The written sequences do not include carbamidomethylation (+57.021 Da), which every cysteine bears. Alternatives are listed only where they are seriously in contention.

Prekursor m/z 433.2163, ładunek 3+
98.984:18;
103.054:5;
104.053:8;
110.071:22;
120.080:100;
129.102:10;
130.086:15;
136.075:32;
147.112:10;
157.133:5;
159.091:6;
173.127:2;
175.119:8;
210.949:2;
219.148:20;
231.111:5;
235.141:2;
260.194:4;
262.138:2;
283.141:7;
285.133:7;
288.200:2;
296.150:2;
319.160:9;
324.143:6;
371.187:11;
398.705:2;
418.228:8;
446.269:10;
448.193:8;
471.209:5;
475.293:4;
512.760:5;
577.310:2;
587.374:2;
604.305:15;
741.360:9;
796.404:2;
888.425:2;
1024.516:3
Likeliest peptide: FVYFHWVGDK [0.99]
Theoretical neutral mass: 1296.6291 Da
Mass error: -1.6 ppm
Intensity explained: 75%
Residues the ladder does not order: F1-Y3
Fragment annotation:
imm. H: 110.07
imm. F: 120.08
y1-H2O: 129.10
y1-NH3: 130.09
imm. Y: 136.08
y1: 147.11
imm. W: 159.09
a2: 219.15
y2: 262.14
int FH: 285.13
int HW-CO: 296.15
y3: 319.16
int HW: 324.14
y6++: 371.19
y4: 418.23
int YFH: 448.19
int FHW: 471.21
y5: 604.31
y6: 741.36
y7: 888.43

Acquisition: Organism: Mytilus edulis. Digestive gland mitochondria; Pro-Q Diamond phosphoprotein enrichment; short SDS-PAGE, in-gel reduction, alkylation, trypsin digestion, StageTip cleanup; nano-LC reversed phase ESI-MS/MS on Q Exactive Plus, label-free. Sample details: material: digestive gland mitochondria; extract: phosphoprotein enrichment; treatment: hypoxia-reoxygenation (10 min anoxia, 15 min reoxygenation). Proteolytic enzyme: trypsin.